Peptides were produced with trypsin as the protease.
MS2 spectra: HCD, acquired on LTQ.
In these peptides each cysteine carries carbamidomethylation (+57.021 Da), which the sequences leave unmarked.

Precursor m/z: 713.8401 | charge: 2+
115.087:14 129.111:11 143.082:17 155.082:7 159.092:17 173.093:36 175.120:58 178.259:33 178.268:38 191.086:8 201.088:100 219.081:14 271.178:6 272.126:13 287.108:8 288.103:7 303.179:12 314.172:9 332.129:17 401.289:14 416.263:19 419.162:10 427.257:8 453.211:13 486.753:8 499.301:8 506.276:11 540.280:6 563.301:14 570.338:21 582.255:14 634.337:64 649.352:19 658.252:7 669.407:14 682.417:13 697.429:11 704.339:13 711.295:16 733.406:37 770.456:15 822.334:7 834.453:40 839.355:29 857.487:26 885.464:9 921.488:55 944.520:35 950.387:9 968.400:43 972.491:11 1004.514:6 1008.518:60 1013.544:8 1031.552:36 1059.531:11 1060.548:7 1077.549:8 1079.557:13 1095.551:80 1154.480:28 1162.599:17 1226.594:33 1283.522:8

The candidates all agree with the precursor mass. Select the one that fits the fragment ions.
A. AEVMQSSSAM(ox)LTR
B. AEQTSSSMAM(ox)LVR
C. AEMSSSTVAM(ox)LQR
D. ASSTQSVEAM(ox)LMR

Option C: AEMSSSTVAM(ox)LQR.

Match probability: 99%
Annotated peaks:
- 173.093: a2
- 175.120: y1
- 191.086: MS-CO internal
- 201.088: b2
- 219.081: MS internal
- 303.179: y2
- 332.129: b3
- 416.263: y3
- 419.162: b4
- 499.301: y4-CH4SO
- 563.301: y4
- 570.338: y5-CH4SO
- 634.337: y5
- 669.407: y6-CH4SO
- 733.406: y6
- 770.456: y7-CH4SO
- 834.453: y7
- 857.487: y8-CH4SO
- 921.488: y8
- 944.520: y9-CH4SO
- 1008.518: y9
- 1031.552: y10-CH4SO
- 1077.549: y10-H2O
- 1095.551: y10
- 1162.599: y11-CH4SO
- 1226.594: y11
Looks chimeric with: AAEWEQEEYDR (2+, m/z 713.30): b2 143.082, b3 272.126, y3 453.211, y4 582.255, y5 711.295, y6 839.355, y7 968.400, y8 1154.480, y9 1283.522